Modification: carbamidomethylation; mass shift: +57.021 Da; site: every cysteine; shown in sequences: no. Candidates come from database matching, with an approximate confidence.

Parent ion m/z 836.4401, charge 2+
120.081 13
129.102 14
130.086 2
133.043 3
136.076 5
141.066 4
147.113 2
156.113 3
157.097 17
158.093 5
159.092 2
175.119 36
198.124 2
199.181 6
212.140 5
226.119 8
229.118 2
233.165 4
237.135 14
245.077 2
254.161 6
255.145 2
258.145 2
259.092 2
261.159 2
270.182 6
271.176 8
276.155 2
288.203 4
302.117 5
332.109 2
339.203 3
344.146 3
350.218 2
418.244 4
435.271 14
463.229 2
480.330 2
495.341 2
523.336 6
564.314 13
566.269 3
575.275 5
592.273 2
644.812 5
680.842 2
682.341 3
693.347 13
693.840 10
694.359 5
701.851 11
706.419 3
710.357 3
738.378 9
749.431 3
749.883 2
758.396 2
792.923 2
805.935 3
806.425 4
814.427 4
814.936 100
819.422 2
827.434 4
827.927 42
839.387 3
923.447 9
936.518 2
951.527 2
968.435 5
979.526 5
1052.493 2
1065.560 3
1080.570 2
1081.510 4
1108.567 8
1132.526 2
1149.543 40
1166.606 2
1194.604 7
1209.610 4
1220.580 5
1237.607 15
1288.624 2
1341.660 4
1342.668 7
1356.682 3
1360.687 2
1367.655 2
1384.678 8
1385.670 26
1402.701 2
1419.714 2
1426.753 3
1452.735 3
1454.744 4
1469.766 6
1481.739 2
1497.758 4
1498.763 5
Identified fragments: 175.119 y1 +R; 288.203 y2 +L; 435.271 y3 +F; 564.314 y4 +E; 923.447 y7 +TEE; 1052.493 y8 +E; 1149.543 y9 +P; 575.275 y9^2; 1402.701 y11 +PR; 701.851 y11^2; 758.396 y12^2 +L; 157.097 b1 +[+43.0058]-L; 270.182 b2 +L; 523.336 b4 +PR; 749.431 b6 +PE; 979.526 b8 +TE; 1108.567 b9 +E; 1237.607 b10 +E; 1384.678 b11 +F; 1497.758 b12 +L; 158.093 y1-17; 271.176 y2-17; 418.244 y3-17; 1132.526 y9-17; 566.269 y9-18^2; 1288.624 y10-17; 644.812 y10-17^2; 1385.670 y11-17; 1498.763 y12-17; 749.883 y12-17^2; 1220.580 b10-17; 1367.655 b11-17; 129.102 a1; 495.341 a4; 951.527 a8; 1080.570 a9; 1209.610 a10; 1356.682 a11; 1469.766 a12; 827.434 precursor-18^2; 827.927 precursor-17^2; 233.165 internal-FL-28; 254.161 internal-PR; 259.092 internal-EE; 261.159 internal-FL; 120.081 immonium F
Candidate: [+43.0058]-LLPRPETEEEFLR
Est. probability: 0.99
Elemental formula: C74H118N20O24; Monoisotopic mass: 1670.8628 Da; Error: +1.7 ppm; Matched intensity: 56%; Source protein: Caspase recruitment domain-containing protein 11 (CARD11, Q9BXL7); Species: Homo sapiens; Residues whose order the peaks leave open: P3-R4, T7-E8

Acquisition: The sample originates from Homo sapiens. Conditions of this sample: clinical group: histologically normal; time: adult; material: CD4+ T cells; extract: basic reversed-phase peptide fractionation; method: basic reversed-phase fractionation, LTQ Orbitrap Elite; fraction: 05. Digestion of the proteins employed trypsin. Fragmentation used: HCD.